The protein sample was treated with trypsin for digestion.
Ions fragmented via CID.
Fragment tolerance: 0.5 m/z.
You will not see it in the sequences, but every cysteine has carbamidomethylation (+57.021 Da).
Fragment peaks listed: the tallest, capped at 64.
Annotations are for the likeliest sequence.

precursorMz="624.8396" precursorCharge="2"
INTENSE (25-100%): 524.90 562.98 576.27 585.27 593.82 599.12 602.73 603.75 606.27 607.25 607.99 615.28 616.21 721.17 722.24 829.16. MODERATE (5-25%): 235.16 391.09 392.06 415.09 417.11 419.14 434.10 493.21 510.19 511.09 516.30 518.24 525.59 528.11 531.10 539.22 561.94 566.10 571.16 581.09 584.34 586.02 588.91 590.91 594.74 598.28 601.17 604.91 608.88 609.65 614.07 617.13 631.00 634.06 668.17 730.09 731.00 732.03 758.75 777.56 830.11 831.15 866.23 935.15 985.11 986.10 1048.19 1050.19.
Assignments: 434.10 = y4; 562.98 = y5 +E; 634.06 = y6 +A; 721.17 = y7 +S; 935.15 = y9 +TI; 524.90 = y10^2 +I; 415.09 = b4; 528.11 = b5 +I; 615.28 = b6 +S; 510.19 = b5-18; 668.17 = b7-18; 722.24 = y7 M+1
Best match: SLITISAEADTK, 99%
Molecular formula: C53H93N13O21
Mass error: +3.0 ppm
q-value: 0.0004
Observed mass: 1247.665 Da
Order not shown by the fragments: S1-L2, A9-K12